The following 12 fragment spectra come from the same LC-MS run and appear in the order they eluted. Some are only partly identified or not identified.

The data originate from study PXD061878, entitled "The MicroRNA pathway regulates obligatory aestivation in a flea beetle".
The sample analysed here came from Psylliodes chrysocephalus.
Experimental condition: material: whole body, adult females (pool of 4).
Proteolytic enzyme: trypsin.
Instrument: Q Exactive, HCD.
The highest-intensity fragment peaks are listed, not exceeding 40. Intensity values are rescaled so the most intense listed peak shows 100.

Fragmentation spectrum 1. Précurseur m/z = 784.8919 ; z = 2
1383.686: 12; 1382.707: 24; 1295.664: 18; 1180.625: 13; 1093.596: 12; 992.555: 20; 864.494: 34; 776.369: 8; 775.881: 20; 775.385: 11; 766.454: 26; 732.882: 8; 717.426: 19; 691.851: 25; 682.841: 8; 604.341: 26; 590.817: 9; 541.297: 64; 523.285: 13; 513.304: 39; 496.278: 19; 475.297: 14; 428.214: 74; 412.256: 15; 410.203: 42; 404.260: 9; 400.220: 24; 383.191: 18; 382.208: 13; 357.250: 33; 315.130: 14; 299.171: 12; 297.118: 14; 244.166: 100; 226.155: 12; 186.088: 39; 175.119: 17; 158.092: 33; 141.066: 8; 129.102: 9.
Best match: NASDSTQFIEATKR as its M+1 isotope
Match probability: 0.99
Mods: none
Bond coverage: 11 of 13
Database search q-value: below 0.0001
Protein match: UTP--glucose-1-phosphate uridylyltransferase (PSYICH_LOCUS2641, A0A9P0CL36)
Protein positions: 18-31
Taxon: Psylliodes chrysocephalus
Fragment ions:
158.092	a2
175.119	y1
186.088	b2
404.260	y3
475.297	y4
590.817	y10 2+
604.341	y5
682.841	y12-H2O 2+
691.851	y12 2+
717.426	y6
775.385	prec-H2O 2+
775.881	prec-NH3 2+
864.494	y7
992.555	y8
1093.596	y9
1180.625	y10
1295.664	y11
1382.707	y12

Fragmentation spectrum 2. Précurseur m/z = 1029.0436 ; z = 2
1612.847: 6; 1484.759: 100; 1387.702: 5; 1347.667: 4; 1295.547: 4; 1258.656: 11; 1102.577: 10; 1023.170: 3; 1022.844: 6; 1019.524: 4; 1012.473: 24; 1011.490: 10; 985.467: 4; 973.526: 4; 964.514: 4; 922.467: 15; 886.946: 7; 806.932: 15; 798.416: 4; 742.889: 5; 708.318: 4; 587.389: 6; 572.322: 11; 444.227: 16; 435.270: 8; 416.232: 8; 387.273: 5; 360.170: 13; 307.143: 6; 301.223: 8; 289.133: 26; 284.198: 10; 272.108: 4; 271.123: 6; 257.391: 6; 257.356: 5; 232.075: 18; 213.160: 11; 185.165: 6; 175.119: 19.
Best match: LVAC[Carbamidomethyl]KPEGVEEQETVLVR as its M+1 isotope
Match probability: 0.99
Mods: carbamidomethylation on C4
Bond coverage: 11 of 17
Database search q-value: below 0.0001
Protein match: ethanolamine kinase (PSYICH_LOCUS14559, A0A9P0DC70)
Protein positions: 53-70
Taxon: Psylliodes chrysocephalus
Fragment ions:
175.119	y1
185.165	a2
213.160	b2
232.075	int. AC[Carbamidomethyl]
284.198	b3
289.133	int. C[Carbamidomethyl]K
360.170	int. AC[Carbamidomethyl]K
387.273	y3
416.232	a4
444.227	b4
572.322	b5
587.389	y5
742.889	y13 2+
798.416	b7
806.932	y14 2+
886.946	y15 2+
922.467	y16 2+
973.526	y8
1019.524	prec-H2O 2+
1102.577	y9
1258.656	y11
1387.702	y12
1484.759	y13
1612.847	y14

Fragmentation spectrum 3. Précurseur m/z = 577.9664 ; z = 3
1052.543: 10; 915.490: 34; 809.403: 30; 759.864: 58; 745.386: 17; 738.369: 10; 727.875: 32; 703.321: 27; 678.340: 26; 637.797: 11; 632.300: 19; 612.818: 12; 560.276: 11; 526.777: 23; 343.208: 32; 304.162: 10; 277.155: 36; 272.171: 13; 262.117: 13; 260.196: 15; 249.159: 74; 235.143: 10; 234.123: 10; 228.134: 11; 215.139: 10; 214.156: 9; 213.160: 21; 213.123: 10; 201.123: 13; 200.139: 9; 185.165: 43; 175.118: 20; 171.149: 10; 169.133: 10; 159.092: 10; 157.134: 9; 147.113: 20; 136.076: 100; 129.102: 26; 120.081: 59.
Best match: IYVMATHGLLSSDAPR as its M+1 isotope
Match probability: 0.99
Mods: none
Bond coverage: 11 of 15
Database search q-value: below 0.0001
Protein match: Ribose-phosphate pyrophosphokinase N-terminal domain-containing protein (PSYICH_LOCUS2055, A0A9P0G341)
Protein positions: 279-294
Taxon: Psylliodes chrysocephalus
Fragment ions:
136.076	Imm-Y
175.118	y1
201.123	int. LS
249.159	a2
272.171	y2
277.155	b2
343.208	y3
526.777	y10 2+
612.818	y12 2+
632.300	y6
678.340	y13 2+
727.875	y14 2+
745.386	y7
809.403	y15 2+
915.490	y9
1052.543	y10

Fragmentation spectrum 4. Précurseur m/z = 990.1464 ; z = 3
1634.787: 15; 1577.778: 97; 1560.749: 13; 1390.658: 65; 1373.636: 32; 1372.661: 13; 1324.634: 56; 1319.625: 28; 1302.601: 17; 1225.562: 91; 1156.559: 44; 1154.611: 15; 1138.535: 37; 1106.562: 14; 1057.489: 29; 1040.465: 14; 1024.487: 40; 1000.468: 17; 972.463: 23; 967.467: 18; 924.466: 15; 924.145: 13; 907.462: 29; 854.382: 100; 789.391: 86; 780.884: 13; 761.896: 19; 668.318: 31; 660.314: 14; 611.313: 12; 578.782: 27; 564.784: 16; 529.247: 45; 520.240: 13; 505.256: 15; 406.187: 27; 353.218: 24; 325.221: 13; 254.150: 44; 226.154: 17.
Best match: QIC[Carbamidomethyl]HAGYGLGVYAPGVVSNGIGEYVC[Carbamidomethyl]AR as its M+1 isotope
Match probability: 0.99
Mods: carbamidomethylation on C3 and carbamidomethylation on C26
Bond coverage: 14 of 27
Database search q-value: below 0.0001
Fragment ions:
254.150	int. PGV
353.218	int. PGVV
406.187	y3
505.256	y4
520.240	b10-H2O 2+
529.247	b10 2+
578.782	b11 2+
660.314	b12 2+
668.318	y5
780.884	y15-NH3 2+
789.391	y15 2+
854.382	y7
967.467	y8
1000.468	b9
1024.487	y9
1040.465	b10-NH3
1057.489	b10
1138.535	y10
1156.559	b11
1225.562	y11
1302.601	b12-NH3
1319.625	b12
1324.634	y12
1373.636	b13-NH3
1390.658	b13
1560.749	y15-NH3
1577.778	y15

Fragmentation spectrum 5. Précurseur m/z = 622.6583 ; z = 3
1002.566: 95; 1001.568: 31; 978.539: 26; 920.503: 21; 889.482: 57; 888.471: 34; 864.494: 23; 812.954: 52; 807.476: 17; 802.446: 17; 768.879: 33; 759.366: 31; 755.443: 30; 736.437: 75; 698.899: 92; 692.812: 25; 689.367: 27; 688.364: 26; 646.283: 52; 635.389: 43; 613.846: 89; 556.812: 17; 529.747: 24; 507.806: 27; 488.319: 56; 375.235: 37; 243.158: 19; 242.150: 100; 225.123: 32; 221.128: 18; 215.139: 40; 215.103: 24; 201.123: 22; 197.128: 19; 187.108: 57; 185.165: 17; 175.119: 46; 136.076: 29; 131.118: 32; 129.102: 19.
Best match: YPNGDVIQNGATFLSIR as its M+1 isotope
Match probability: 0.99
Mods: none
Bond coverage: 10 of 16
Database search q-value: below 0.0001
Protein match: Glycoside hydrolase family protein 48 (PSYICH_LOCUS14187, A0A9P0DCZ3)
Protein positions: 575-591
Taxon: Psylliodes chrysocephalus
Fragment ions:
136.076	Imm-Y
175.119	y1
375.235	y3
488.319	y4
635.389	y5
646.283	b6
736.437	y6
759.366	b7
807.476	y7
864.494	y8
978.539	y9

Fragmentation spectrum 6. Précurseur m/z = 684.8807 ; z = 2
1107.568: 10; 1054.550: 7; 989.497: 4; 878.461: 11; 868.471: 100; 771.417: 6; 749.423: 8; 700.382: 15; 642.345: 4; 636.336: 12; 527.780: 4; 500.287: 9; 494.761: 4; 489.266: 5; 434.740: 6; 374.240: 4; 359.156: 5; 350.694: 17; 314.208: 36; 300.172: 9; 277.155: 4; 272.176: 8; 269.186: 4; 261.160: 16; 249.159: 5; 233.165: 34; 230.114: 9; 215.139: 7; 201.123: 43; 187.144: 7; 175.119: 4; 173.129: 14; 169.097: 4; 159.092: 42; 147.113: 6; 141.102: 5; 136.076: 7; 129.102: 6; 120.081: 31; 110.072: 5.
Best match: SILWPAPPLSMR as its M+1 isotope
Match probability: 0.99
Mods: none
Bond coverage: 6 of 11
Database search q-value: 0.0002
Protein match: Myosin motor domain-containing protein (PSYICH_LOCUS5117, A0A9P0G6Y3)
Protein positions: 119-130
Taxon: Psylliodes chrysocephalus
Fragment ions:
141.102	int. PA-CO
159.092	Imm-W
169.097	int. PA
173.129	a2
175.119	y1
201.123	b2
272.176	int. LW-CO
300.172	int. LW
314.208	b3
350.694	y6 2+
434.740	y8 2+
500.287	b4
527.780	y9 2+
700.382	y6
771.417	y7
868.471	y8
1054.550	y9

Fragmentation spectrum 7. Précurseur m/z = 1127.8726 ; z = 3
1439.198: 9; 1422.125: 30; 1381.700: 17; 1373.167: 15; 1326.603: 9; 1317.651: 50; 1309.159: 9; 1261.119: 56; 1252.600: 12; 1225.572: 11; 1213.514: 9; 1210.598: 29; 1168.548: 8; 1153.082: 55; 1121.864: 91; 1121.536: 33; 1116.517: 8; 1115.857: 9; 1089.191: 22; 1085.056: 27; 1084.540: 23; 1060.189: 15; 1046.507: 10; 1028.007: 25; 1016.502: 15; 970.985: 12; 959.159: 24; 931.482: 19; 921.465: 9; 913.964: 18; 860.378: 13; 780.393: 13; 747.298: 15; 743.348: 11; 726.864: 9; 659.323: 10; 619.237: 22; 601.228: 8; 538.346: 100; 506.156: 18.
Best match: DSMGDLQLTDHLNNPAVLERDDMFDHLIR as its M+1 isotope
Match probability: 0.99
Mods: none
Bond coverage: 18 of 28
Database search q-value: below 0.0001
Protein match: Peroxidase (PSYICH_LOCUS11006, A0A9P0GCZ4)
Protein positions: 377-405
Taxon: Psylliodes chrysocephalus
Fragment ions:
506.156	b5
538.346	y4
601.228	b6-H2O
619.237	b6
659.323	y10 2+
747.298	b7
780.393	y12 2+
860.378	b8
913.964	y15 2+
931.482	y7
970.985	y16 2+
1016.502	y26 3+
1028.007	y17 2+
1046.507	y8
1060.189	y27 3+
1084.540	y18 2+
1089.191	y28 3+
1121.536	prec-H2O 3+
1121.864	prec-NH3 3+
1153.082	y19 2+
1210.598	y20 2+
1213.514	b11
1225.572	b22 2+
1252.600	y21-NH3 2+
1261.119	y21 2+
1309.159	y22-NH3 2+
1317.651	y10
1326.603	b12
1373.167	y23-NH3 2+
1381.700	y23 2+
1422.125	b25 2+

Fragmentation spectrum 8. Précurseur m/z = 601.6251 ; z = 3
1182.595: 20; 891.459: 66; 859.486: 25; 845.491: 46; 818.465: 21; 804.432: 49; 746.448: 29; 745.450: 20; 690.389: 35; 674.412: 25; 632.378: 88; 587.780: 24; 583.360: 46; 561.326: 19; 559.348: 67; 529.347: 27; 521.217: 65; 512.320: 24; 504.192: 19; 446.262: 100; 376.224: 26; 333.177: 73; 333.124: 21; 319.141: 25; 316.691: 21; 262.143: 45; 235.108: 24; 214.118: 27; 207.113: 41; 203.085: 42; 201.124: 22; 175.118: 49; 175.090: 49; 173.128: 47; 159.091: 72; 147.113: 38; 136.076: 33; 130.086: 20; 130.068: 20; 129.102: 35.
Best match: MAGFNVGSFSNMILADK as its M+1 isotope
Match probability: 0.99
Mods: none
Bond coverage: 11 of 16
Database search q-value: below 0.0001
Protein match: Uncharacterized protein (PSYICH_LOCUS4384, A0A9P0CR35)
Protein positions: 1409-1425
Taxon: Psylliodes chrysocephalus
Fragment ions:
129.102	y1-H2O
130.086	y1-NH3
147.113	y1
175.090	a2
203.085	b2
207.113	int. SF-CO
214.118	int. NV
235.108	int. SF
262.143	y2
319.141	int. GFN
333.124	int. SNM
333.177	y3
446.262	y4
504.192	b5-NH3
521.217	b5
559.348	y5
690.389	y6
804.432	y7
891.459	y8
1182.595	y11

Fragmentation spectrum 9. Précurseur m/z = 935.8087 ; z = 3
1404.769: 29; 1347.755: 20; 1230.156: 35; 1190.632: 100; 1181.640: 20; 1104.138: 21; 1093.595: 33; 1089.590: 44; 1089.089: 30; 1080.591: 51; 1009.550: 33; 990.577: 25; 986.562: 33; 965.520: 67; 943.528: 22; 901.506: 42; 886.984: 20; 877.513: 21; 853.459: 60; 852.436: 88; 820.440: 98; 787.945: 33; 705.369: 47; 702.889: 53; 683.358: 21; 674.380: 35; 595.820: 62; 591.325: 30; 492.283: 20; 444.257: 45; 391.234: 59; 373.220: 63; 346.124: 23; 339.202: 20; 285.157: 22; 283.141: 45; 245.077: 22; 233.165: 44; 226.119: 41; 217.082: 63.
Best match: TDEPGQYQIEEISQHFLLALTPFK as its M+1 isotope
Match probability: 0.90
Mods: none
Bond coverage: 8 of 23
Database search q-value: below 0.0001
Protein match: Apolipoprotein D (PSYICH_LOCUS15107, A0A9P0D6Y8)
Protein positions: 66-89
Taxon: Psylliodes chrysocephalus
Fragment ions:
217.082	b2
283.141	int. PGQ
346.124	b3
391.234	y3
492.283	y4
820.440	y21 3+
886.984	y15 2+
943.528	y16 2+
1089.089	y18 2+
1089.590	y18 2+ isotope
1181.640	y20 2+
1230.156	y21 2+

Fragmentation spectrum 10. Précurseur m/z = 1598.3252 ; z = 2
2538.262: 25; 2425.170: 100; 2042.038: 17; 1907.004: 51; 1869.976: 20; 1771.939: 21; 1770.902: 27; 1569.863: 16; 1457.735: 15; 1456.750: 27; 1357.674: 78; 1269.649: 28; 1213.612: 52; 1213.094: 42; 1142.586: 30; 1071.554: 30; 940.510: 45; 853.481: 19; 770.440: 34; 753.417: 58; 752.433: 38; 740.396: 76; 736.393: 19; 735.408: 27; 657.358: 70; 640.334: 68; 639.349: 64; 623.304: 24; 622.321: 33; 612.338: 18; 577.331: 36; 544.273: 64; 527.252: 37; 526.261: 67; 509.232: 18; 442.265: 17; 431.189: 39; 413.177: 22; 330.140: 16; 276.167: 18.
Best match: TNNTLILPANTGDVSNLVSQAMSIYSTITR as its M+1 isotope
Match probability: 0.99
Mods: none
Bond coverage: 17 of 29
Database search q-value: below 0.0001
Protein match: Band 7 domain-containing protein (PSYICH_LOCUS11807, A0A9P0D6X3)
Protein positions: 293-322
Taxon: Psylliodes chrysocephalus
Fragment ions:
276.167	y2
330.140	b3
413.177	b4-H2O
431.189	b4
442.265	int. NTLI
526.261	b5-H2O
527.252	b5-NH3
544.273	b5
577.331	y5
639.349	b6-H2O
640.334	b6-NH3
657.358	b6
740.396	y6
752.433	b7-H2O
753.417	b7-NH3
770.440	b7
853.481	y7
940.510	y8
1071.554	y9
1142.586	y10
1213.094	y23 2+
1269.649	y24 2+
1357.674	y12
1456.750	y13
1770.902	y16
1869.976	y17
1907.004	b19-H2O
2042.038	y19
2538.262	y24

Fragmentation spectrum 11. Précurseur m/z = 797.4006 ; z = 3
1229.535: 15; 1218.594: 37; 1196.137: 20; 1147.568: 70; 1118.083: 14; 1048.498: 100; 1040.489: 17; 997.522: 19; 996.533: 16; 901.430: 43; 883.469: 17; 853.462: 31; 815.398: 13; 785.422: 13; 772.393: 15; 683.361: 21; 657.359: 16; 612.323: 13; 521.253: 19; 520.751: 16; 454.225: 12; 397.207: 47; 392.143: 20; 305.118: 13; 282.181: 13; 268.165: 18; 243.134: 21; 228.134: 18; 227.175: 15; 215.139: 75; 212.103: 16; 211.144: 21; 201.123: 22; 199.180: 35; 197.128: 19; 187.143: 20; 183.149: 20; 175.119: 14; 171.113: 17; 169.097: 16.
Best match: EISTN[Deamidated]GPVTASLAVFEDFLSYK as its M+1 isotope
Match probability: 0.90
Mods: deamidation on N5
Bond coverage: 8 of 21
Protein match: Peptidase C1A papain C-terminal domain-containing protein (PSYICH_LOCUS10349, A0A9P0D3G3)
Protein positions: 241-262
Taxon: Psylliodes chrysocephalus
Fragment ions:
171.113	int. AV
197.128	int. PV
201.123	int. IS
215.139	a2
243.134	b2
392.143	int. FED
397.207	y3
657.359	y5
772.393	y6
901.430	y7
1040.489	b11-H2O
1048.498	y8
1147.568	y9
1218.594	y10

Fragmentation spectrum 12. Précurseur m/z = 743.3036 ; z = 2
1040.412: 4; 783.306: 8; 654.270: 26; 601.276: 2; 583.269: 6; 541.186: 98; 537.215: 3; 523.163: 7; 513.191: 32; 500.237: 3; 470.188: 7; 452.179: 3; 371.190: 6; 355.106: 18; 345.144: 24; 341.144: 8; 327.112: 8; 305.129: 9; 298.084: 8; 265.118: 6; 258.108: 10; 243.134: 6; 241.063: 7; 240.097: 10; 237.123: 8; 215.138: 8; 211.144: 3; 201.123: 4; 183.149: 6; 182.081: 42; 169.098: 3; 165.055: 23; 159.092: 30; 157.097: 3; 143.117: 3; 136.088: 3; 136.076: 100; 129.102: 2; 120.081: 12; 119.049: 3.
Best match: C[Pyro-carbamidomethyl]PGGWLEQETYY
Match probability: 0.75
Close rivals: something else 0.25
Fragment ions:
136.076	Imm-Y
159.092	Imm-W
182.081	y1
215.138	int. LE-CO
237.123	int. TY-CO
240.097	int. EQ-H2O
241.063	b2
243.134	int. LE
258.108	int. EQ
265.118	int. TY
298.084	b3
327.112	a4
345.144	y2
355.106	b4
371.190	int. LEQ
500.237	int. LEQE
513.191	a5
541.186	b5
654.270	b6
783.306	b7
1040.412	b9